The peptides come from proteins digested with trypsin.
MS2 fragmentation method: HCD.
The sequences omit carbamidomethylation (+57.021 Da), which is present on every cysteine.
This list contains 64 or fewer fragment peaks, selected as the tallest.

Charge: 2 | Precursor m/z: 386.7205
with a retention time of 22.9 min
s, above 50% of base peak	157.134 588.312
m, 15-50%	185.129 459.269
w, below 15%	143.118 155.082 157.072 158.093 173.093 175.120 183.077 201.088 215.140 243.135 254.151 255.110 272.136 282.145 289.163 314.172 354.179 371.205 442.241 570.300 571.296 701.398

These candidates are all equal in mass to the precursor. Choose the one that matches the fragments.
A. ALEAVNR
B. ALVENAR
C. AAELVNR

A
b and y ions with a match: 7 for A, 4 for B and 3 for C.

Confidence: 98%
Interpreted peaks:
157.134 → a2
158.093 → y1-NH3
173.093 → internal EA-CO
175.120 → y1
183.077 → internal EA-H2O
185.129 → b2
201.088 → internal EA
215.140 → internal LE-CO
243.135 → internal LE
272.136 → y2-NH3
289.163 → y2
314.172 → b3
371.205 → y3-NH3
442.241 → y4-NH3
459.269 → y4
570.300 → y5-H2O
588.312 → y5
701.398 → y6